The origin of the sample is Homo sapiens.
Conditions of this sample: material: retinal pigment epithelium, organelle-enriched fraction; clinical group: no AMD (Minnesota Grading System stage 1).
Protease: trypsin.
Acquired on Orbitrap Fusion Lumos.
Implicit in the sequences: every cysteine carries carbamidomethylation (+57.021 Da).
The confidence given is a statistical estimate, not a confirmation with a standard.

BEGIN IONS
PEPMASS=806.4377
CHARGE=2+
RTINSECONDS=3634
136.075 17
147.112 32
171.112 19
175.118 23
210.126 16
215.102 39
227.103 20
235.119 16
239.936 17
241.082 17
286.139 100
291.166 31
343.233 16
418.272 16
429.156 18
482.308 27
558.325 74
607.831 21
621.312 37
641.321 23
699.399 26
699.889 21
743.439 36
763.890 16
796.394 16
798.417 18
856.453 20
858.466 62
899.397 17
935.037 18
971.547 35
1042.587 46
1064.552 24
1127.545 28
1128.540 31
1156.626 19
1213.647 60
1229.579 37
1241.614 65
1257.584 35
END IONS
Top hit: VDALGNAIDGKGPIGSK
Confidence: 99%
PTMs: none | Elemental formula: C69H118N20O24 | Precursor error: -1.2 ppm | Share of listed intensity explained: 50% | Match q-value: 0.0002 | From protein: ATP synthase F(1) complex subunit alpha, mitochondrial (ATP5F1A, P25705) | Species: Homo sapiens | Precursor neutral mass: 1610.861 Da | Termini: one end was not made by the enzyme | Order not fixed by the main ion series: V1-D2, G10-K11, G12-I14, G15-S16
Ion assignments: y1 147.112, int LG 171.112, b2 215.102, b3 286.139, y3 291.166, y6 558.325, b7 641.321, y15(2+) 699.399, y8 743.439, y9 858.466, y10 971.547, y11 1042.587, y12 1156.626, y13 1213.647